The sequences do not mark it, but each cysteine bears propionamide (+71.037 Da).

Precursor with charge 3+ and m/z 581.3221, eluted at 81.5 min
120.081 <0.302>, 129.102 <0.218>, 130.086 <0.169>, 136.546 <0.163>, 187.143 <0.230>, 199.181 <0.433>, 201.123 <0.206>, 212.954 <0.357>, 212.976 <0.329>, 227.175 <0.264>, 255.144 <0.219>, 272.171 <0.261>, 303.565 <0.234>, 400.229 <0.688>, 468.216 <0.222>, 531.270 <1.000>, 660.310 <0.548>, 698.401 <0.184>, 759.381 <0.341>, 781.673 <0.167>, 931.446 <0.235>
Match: LLTLEQLTAVEMGAPR
Confidence: fairly confident, 90%
Other contenders: none close
Formula: C76H132N20O24S
Calculated mass: 1740.9444 Da
Mass error: +0.0 ppm
Share of listed intensity explained: 58%
Backbone bonds with an ion: 7 of 15
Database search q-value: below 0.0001
Protein match: U8 snoRNA-decapping enzyme (NUDT16, A1A4Q9)
Taxon: Bos taurus
Order taken from the database: T3-Q6, L7-A9, G13-A14, P15-R16
Peak identities: y2 (272.171); y4 (400.229); y5 (531.270); y6 (660.310); y7 (759.381); b2 (227.175); b6 (698.401); y2-17 (255.144); a2 (199.181)

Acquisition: Sample from Bos taurus. Recorded for this sample: strain: German Holstein; material: kidney cortex and medulla; medium: total mixed ration, 15% crude protein. The proteins were cleaved with trypsin. These spectra were measured on Q Exactive HF.